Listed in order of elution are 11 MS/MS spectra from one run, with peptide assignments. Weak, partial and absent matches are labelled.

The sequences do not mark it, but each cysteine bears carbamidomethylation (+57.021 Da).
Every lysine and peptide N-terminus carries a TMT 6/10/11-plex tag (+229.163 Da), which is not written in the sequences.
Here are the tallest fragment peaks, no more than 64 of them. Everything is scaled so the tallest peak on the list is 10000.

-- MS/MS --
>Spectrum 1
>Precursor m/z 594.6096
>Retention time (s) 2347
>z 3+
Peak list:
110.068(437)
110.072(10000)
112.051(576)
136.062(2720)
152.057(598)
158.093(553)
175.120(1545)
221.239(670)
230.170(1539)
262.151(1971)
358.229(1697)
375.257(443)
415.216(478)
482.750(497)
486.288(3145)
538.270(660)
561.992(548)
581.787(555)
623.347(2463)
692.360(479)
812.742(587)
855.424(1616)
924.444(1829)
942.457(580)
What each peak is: y1 (175.120), y2 (262.151), y6 (692.360), y7 (855.424), b1 (358.229), b2 (486.288), b3 (623.347), y1-NH3 (158.093), y8-H3PO4 (924.444), b5-H3PO4++ (415.216), immonium H (110.072), cleaved tag (230.170)
ID: QQHHS(+79.97)YTSLESR (confidence 98%)
Modifications: phosphorylation on S5
Calculated monoisotopic mass: 1780.8097 Da

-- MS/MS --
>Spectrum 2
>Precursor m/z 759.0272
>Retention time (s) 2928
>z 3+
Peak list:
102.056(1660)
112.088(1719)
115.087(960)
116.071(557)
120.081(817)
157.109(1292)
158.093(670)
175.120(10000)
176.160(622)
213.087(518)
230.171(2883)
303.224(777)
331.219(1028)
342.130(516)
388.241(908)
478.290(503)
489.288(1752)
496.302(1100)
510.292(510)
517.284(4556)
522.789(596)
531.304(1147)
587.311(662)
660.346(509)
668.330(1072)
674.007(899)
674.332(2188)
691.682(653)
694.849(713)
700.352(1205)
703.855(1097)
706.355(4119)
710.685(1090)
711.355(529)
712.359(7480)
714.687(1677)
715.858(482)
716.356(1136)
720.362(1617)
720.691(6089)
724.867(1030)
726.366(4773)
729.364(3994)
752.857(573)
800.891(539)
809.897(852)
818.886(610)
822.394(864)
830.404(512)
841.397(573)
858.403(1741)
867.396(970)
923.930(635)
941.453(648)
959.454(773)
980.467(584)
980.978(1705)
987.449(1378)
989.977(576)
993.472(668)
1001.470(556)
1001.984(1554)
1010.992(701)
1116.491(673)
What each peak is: y1 (175.120), b1 (331.219), b2 (388.241), b3 (517.284), b5 (729.364), b6 (858.403), b7 (987.449), b8 (1116.491), y1-H2O (157.109), y1-NH3 (158.093), y9-H3PO4++ (531.304), y11-H3PO4++ (660.346), y12-H3PO4++ (724.867), b5-H2O (711.355), b14-H3PO4++ (867.396), b15-H3PO4++ (923.930), b16-H3PO4++ (1001.984), a1 (303.224), a3 (489.288), a7 (959.454), parent-H3PO4+++ (726.366), internal PD (213.087), internal EPD (342.130), immonium E (102.056), immonium R-NH3 (112.088), immonium F (120.081), cleaved tag (230.171)
ID: TGEPDEEEGTFRSS(+79.97)IRR (confidence 45%); or TGEPDEEEGTFRS(+79.97)SIRR (confidence 35%); or TGEPDEEEGT(+79.97)FRSSIRR (confidence 15%)

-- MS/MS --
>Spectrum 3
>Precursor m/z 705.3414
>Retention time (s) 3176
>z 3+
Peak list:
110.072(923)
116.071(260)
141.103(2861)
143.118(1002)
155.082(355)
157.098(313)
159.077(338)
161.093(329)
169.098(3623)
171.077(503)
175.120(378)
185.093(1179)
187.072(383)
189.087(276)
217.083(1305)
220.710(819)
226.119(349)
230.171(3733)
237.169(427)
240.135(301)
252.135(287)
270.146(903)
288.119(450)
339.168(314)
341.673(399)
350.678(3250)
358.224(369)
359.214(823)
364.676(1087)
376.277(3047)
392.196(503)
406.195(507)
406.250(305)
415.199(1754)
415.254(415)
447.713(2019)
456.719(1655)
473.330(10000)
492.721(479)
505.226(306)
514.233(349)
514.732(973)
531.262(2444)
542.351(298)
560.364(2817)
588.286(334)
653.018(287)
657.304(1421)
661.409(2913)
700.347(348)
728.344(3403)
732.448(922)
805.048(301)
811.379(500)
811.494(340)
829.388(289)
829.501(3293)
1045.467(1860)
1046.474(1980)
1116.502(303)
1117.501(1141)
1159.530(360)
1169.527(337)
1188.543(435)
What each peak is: y1 (376.277), y2 (473.330), y2++ (237.169), y3 (560.364), y4 (661.409), y5 (732.448), y6 (829.501), y6++ (415.254), b1 (359.214), b3 (531.262), b4 (588.286), y3-H2O (542.351), y6-H2O (811.494), y6-H2O++ (406.250), b5-H3PO4 (657.304), b6-H3PO4 (728.344), b7-H3PO4 (829.388), b9-H3PO4 (1045.467), b10-H3PO4 (1116.502), internal AP-CO (141.103), internal SP-CO (157.098), internal DA-CO (159.077), internal TS-CO (161.093), internal AP (169.098), internal TS-H2O (171.077), internal SP (185.093), internal DA (187.072), internal TS (189.087), internal TD (217.083), internal AAP (240.135), internal PAT-H2O (252.135), internal PAT (270.146), internal TDA (288.119), cleaved tag (230.171), b9-H3PO4 M+1 (1046.474)
ID: EGDGS(+79.97)ATTDAAPATSPK (confidence 95%)
Modifications: phosphorylation on S5
Calculated monoisotopic mass: 2112.9982 Da

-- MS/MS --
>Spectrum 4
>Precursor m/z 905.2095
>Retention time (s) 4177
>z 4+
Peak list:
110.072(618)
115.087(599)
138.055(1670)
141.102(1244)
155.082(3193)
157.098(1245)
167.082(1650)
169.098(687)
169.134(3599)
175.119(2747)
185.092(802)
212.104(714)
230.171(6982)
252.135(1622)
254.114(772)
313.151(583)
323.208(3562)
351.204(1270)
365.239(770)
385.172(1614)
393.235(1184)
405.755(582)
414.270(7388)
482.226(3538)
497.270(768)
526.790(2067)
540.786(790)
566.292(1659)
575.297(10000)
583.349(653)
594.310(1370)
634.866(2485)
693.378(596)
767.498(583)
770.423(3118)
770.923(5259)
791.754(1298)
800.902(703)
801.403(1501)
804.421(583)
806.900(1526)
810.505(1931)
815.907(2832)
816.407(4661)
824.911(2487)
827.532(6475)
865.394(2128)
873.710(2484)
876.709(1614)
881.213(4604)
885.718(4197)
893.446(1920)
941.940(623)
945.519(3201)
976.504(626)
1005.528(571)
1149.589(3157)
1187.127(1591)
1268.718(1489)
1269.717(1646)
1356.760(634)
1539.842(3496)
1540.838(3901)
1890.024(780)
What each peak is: y1 (175.119), y5 (827.532), y5++ (414.270), y9 (1268.718), y9++ (634.866), y12 (1539.842), y12++ (770.423), y16 (1890.024), y16++ (945.519), b1 (393.235), b4 (594.310), b5 (693.378), b8++ (497.270), b9++ (540.786), b17++ (941.940), y5-NH3 (810.505), y5-NH3++ (405.755), b8-NH3 (976.504), b10-H3PO4 (1149.589), b10-H3PO4++ (575.297), b15-H3PO4++ (815.907), a1 (365.239), internal PA-CO (141.102), internal PG (155.082), internal VG (157.098), internal PS-H2O (167.082), internal PA (169.098), internal PS (185.092), internal PGP (252.135), internal PSQ (313.151), internal PGPV (351.204), internal PATD (385.172), internal PPATD (482.226), cleaved tag (230.171), y12++ M+1 (770.923), b15-H3PO4++ M+1 (816.407), y9 M+1 (1269.717), y12 M+1 (1540.838)
ID: YGGSVGSRSS(+79.97)PPATDPGPVPSSPSQEPPTKR (confidence 85%)
Modifications: phosphorylation on S10
Calculated monoisotopic mass: 3616.7928 Da

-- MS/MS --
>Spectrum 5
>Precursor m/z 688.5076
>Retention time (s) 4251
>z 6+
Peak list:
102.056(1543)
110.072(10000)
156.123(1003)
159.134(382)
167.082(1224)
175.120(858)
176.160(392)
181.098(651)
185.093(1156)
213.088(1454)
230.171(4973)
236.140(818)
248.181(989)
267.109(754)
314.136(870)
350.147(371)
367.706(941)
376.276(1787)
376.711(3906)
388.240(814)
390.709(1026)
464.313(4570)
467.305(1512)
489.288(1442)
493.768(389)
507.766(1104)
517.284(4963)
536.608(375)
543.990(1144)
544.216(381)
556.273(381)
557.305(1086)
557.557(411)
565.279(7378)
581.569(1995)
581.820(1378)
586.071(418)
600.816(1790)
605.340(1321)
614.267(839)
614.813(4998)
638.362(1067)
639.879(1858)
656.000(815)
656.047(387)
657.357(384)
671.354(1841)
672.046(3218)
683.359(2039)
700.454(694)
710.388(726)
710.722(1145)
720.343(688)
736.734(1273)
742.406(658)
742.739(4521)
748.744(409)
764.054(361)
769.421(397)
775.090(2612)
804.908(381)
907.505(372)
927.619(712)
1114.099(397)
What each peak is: y1 (376.276), y4 (927.619), y4++ (464.313), y6++ (700.454), y6+++ (467.305), y8+++ (543.990), b2 (388.240), b3 (517.284), b9++ (614.267), b11++ (720.343), y10-H3PO4++ (907.505), b5-H3PO4 (683.359), b8-H3PO4++ (507.766), b9-H3PO4++ (565.279), b10-H3PO4++ (614.813), b11-H3PO4++ (671.354), a3 (489.288), internal PD-CO (185.093), internal PD (213.088), internal HE (267.109), internal PDT (314.136), internal PHD (350.147), immonium E (102.056), immonium H (110.072), cleaved tag (230.171)
ID: TGEPS(+79.97)PPHDVLHEPPDTVS(+79.97)DDDKDHGKK (confidence 75%); or TGEPS(+79.97)PPHDVLHEPPDT(+79.97)VSDDDKDHGKK (confidence 10%)

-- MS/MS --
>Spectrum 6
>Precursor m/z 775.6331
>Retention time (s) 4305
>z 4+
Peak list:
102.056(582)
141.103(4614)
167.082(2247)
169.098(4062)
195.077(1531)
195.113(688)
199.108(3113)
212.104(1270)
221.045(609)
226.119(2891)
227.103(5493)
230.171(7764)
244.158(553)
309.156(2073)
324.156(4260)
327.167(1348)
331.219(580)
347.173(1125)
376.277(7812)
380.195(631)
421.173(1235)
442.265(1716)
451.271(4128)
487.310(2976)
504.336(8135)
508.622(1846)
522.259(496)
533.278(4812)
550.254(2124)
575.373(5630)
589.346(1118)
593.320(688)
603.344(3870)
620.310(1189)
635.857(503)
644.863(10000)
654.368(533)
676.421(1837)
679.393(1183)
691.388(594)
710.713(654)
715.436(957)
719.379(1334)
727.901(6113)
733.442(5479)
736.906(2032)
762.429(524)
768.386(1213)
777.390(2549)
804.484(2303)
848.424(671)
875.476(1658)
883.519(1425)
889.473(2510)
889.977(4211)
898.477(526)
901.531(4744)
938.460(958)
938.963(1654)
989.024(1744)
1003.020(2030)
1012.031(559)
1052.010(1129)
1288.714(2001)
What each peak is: y1 (376.277), y2 (504.336), y3 (575.373), y4 (676.421), y5 (733.442), y6 (804.484), y7 (901.531), y7++ (451.271), b1 (331.219), y2-NH3 (487.310), y2-NH3++ (244.158), y5-H2O (715.436), y7-H2O (883.519), y7-H2O++ (442.265), internal PAG (226.119), internal PPE (324.156), internal PAGT (327.167), internal PPEPE (550.254), immonium E (102.056), cleaved tag (230.171)
ID: TSNS(+79.97)VEKT(+79.97)PSPPEPEPAGTAQK (confidence 25%); or TSNS(+79.97)VEKTPS(+79.97)PPEPEPAGTAQK (confidence 20%); or TS(+79.97)NS(+79.97)VEKTPSPPEPEPAGTAQK (confidence 20%); or TSNSVEKT(+79.97)PS(+79.97)PPEPEPAGTAQK (confidence 10%)

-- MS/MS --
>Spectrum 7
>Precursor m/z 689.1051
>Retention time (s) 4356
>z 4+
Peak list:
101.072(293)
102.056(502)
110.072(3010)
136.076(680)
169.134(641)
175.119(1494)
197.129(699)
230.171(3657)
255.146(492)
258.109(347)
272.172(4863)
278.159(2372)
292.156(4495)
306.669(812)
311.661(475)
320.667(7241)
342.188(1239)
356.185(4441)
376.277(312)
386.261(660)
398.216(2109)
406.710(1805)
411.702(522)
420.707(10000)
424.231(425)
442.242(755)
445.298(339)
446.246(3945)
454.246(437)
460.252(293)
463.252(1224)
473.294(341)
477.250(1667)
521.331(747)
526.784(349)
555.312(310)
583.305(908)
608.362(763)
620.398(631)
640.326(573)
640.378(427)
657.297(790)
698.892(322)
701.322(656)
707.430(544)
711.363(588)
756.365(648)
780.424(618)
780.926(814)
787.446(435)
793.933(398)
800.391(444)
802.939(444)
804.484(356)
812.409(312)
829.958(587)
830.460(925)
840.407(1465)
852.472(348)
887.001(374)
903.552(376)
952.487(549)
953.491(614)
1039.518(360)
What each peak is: y1 (175.119), y2 (272.172), b2 (446.246), b3 (583.305), b3++ (292.156), b4 (640.326), b4++ (320.667), b5 (711.363), b5++ (356.185), b6 (840.407), b6++ (420.707), b7 (953.491), b7++ (477.250), b8++ (526.784), b11++ (830.460), y2-NH3 (255.146), y4-H3PO4 (442.242), y7-H3PO4 (701.322), y8-H3PO4 (800.391), b4-H2O++ (311.661), b6-H2O++ (411.702), a3 (555.312), a6 (812.409), internal PV-CO (169.134), internal PV (197.129), internal GAE (258.109), internal KS (445.298), internal YK (521.331), internal YKS (608.362), internal VYK (620.398), internal VYKS (707.430), immonium E (102.056), immonium H (110.072), immonium Y (136.076), cleaved tag (230.171)
ID: TDHGAEIVYKSPVVSGDTS(+79.97)PR (confidence 55%); or TDHGAEIVYKSPVVS(+79.97)GDTSPR (confidence 40%)

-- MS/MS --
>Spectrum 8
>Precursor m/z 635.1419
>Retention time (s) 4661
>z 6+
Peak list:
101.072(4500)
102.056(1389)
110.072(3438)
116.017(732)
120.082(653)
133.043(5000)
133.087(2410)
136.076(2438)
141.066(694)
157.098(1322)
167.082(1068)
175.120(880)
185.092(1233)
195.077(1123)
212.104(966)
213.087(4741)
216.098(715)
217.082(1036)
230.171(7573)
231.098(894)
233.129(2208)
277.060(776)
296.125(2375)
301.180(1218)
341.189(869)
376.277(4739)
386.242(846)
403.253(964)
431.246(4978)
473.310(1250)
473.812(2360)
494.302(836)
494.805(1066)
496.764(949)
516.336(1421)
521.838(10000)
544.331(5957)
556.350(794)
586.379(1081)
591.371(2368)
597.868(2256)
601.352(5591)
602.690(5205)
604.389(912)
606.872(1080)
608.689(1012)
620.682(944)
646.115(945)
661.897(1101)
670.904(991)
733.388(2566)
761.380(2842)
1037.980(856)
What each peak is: y1 (376.277), y4++ (473.310), y5++ (521.838), b3 (431.246), b4 (544.331), b5 (601.352), b6 (761.380), y6-H3PO4++ (556.350), y7-H3PO4++ (606.872), y9-H3PO4++ (670.904), a3 (403.253), a4 (516.336), a6 (733.388), immonium Q (101.072), immonium E (102.056), immonium C(cam) (133.043), immonium Y (136.076), cleaved tag (230.171)
ID: GGSLGCQTETDPDTQSPPYM(+15.99)GATS(+79.97)PPKDK (confidence 80%)

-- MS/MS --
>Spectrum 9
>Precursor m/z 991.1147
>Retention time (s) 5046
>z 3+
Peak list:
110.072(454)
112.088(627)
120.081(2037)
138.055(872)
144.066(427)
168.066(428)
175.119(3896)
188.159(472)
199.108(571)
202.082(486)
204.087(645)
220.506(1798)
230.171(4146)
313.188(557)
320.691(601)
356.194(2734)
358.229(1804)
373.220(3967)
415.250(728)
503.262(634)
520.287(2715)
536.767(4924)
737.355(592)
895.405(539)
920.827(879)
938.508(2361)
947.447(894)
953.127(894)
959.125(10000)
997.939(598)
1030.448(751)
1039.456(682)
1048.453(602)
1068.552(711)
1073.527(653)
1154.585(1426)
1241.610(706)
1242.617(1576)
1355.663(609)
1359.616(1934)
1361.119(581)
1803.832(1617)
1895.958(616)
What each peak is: y1 (175.119), y3 (373.220), y4 (520.287), y8 (938.508), y10 (1154.585), y11 (1241.610), y12 (1355.663), b1 (358.229), b2 (415.250), y3-NH3 (356.194), y4-NH3 (503.262), b4-H3PO4++ (320.691), b8-H3PO4++ (536.767), internal PT (199.108), internal NS (202.082), immonium R-NH3 (112.088), immonium F (120.081), cleaved tag (230.171)
ID: QGS(+79.97)RESTDGSTNSNSSEGTFIFPTR (confidence 65%); or QGSRES(+79.97)TDGSTNSNSSEGTFIFPTR (confidence 15%); or QGSREST(+79.97)DGSTNSNSSEGTFIFPTR (confidence 10%)

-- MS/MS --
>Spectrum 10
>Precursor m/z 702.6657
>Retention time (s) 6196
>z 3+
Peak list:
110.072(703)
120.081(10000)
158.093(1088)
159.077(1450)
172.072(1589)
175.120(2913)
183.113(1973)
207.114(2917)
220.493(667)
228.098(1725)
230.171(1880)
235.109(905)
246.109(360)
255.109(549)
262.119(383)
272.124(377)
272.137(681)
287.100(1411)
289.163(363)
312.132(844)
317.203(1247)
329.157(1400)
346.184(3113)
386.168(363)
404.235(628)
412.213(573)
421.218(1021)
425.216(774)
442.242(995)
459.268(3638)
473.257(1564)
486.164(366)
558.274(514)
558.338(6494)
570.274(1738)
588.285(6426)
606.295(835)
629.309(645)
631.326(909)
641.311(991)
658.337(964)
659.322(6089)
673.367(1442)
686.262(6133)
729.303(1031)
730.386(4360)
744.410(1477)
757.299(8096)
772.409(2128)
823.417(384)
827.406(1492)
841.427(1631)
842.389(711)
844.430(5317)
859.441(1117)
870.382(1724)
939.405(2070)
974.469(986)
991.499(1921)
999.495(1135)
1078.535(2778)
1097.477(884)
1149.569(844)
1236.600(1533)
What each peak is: y1 (175.120), y2 (289.163), y3 (346.184), y4 (459.268), y5 (558.338), y6 (673.367), y7 (730.386), y8 (844.430), y9 (991.499), y10 (1078.535), y11 (1149.569), y12 (1236.600), b1 (317.203), b2 (404.235), b4 (686.262), b5 (757.299), b6 (870.382), y1-NH3 (158.093), y2-NH3 (272.137), y3-NH3 (329.157), y4-NH3 (442.242), y8-NH3 (827.406), y9-NH3 (974.469), b3-H3PO4 (473.257), b4-H3PO4 (588.285), b5-H3PO4 (659.322), b6-H3PO4 (772.409), b7-H3PO4 (859.441), b7-H2O (939.405), b9-H2O (1097.477), a5 (729.303), a6 (842.389), internal SA (159.077), internal NG (172.072), internal SF-CO (207.114), internal SAS-H2O (228.098), internal SF (235.109), internal SAS (246.109), internal FN (262.119), internal GDV (272.124), internal NGD (287.100), internal NGDV (386.168), immonium F (120.081), cleaved tag (230.171)
ID: SSS(+79.97)DALSASFNGDVLGNR (confidence 95%)
Modifications: phosphorylation on S3
Calculated monoisotopic mass: 2104.9629 Da

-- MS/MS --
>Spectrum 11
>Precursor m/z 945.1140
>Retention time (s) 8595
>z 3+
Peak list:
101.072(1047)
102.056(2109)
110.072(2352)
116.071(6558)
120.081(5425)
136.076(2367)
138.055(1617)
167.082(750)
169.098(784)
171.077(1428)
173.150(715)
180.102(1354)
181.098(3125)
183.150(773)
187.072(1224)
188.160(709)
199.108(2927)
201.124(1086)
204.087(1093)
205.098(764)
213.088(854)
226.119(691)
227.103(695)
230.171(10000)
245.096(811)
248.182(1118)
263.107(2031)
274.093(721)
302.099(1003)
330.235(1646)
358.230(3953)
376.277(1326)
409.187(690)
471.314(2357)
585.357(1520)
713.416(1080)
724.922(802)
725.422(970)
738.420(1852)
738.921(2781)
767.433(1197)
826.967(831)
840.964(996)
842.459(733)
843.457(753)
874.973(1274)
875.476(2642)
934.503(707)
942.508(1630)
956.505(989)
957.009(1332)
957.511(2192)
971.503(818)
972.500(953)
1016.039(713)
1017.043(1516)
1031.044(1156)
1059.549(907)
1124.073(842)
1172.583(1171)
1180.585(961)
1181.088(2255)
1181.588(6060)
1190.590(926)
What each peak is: y1 (116.071), y2 (263.107), b1 (358.230), b2 (471.314), b3 (585.357), b4 (713.416), b5 (842.459), b6 (971.503), b8++ (738.420), y2-CH4SO (199.108), y2-H2O (245.096), b11-H3PO4++ (874.973), b12-H3PO4++ (956.505), b16-H3PO4++ (1180.585), a1 (330.235), internal GED (302.099), immonium Q (101.072), immonium E (102.056), immonium F (120.081), immonium Y (136.076), cleaved tag (230.171), b8++ M+1 (738.921), b5 M+1 (843.457), b11-H3PO4++ M+1 (875.476), b12-H3PO4++ M+1 (957.009), b12-H3PO4++ M+2 (957.511), b6 M+1 (972.500), b16-H3PO4++ M+1 (1181.088), b16-H3PO4++ M+2 (1181.588)
ID: QINQEEFKGFS(+79.97)YFGEDLM(+15.99)P (confidence 99%)
Modifications: phosphorylation on S11 and oxidation on M18
Calculated monoisotopic mass: 2832.3123 Da

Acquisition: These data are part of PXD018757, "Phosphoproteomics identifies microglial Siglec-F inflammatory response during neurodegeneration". The sample was taken from Mus musculus. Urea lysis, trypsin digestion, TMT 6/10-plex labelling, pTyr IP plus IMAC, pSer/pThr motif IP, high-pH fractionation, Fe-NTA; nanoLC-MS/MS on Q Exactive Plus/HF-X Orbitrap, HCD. Recorded for this sample: method: TMT labelled, phosphopeptide enrichment, LC-MS/MS. Digest: trypsin. How were the ions fragmented? By HCD.